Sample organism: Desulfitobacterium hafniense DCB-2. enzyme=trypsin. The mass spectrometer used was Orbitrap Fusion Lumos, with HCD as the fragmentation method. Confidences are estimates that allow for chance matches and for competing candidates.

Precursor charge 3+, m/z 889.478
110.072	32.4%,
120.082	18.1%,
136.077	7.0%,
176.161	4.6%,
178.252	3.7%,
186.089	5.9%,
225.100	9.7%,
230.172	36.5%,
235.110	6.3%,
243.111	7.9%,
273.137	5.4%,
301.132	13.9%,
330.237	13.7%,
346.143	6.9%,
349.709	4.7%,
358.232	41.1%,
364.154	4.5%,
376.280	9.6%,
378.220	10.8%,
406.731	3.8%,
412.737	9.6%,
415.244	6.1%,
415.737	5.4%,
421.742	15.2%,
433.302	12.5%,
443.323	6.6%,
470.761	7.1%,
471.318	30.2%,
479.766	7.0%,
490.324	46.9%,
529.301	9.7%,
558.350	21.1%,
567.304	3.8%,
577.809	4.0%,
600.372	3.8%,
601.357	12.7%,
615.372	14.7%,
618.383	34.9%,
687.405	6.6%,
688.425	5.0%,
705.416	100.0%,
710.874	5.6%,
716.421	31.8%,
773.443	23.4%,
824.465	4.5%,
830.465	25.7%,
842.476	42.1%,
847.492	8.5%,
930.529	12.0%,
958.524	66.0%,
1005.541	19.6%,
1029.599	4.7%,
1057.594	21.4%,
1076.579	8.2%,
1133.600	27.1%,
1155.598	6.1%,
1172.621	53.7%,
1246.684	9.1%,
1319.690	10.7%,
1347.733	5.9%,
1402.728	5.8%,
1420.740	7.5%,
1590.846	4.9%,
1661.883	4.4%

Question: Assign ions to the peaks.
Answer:
* 110.072 = immonium H
* 120.082 = immonium F
* 136.077 = immonium Y
* 186.089 = int. GQ
* 225.100 = int. HS
* 230.172 = intact tag
* 235.110 = int. AY
* 243.111 = int. GGQ
* 273.137 = int. YH-CO
* 301.132 = int. YH
* 330.237 = a1
* 346.143 = int. DFT-H2O
* 358.232 = b1
* 364.154 = int. DFT
* 376.280 = y1
* 412.737 = y6-H2O^2+
* 421.742 = y6^2+
* 433.302 = y2
* 443.323 = a2
* 471.318 = b2
* 490.324 = y3
* 558.350 = b3
* 567.304 = y9^2+
* 600.372 = y4-H2O
* 601.357 = y4-NH3
* 615.372 = b4
* 618.383 = y4
* 687.405 = y5-H2O
* 688.425 = a5
* 705.416 = y5
* 716.421 = b5
* 773.443 = b6
* 824.465 = y6-H2O
* 830.465 = b7
* 842.476 = y6
* 930.529 = a8
* 958.524 = b8
* 1005.541 = y7
* 1029.599 = a9
* 1057.594 = b9
* 1076.579 = y8
* 1133.600 = y9
* 1155.598 = b10-NH3
* 1172.621 = b10
* 1246.684 = y10
* 1319.690 = b11
* 1347.733 = y11
* 1402.728 = b12-H2O
* 1420.740 = b12
* 1590.846 = b14
* 1661.883 = b15

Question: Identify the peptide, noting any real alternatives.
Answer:
1) (tmt)-QISGTGGQVDFTLGAYHSQGGK(tmt) (prob. 0.99)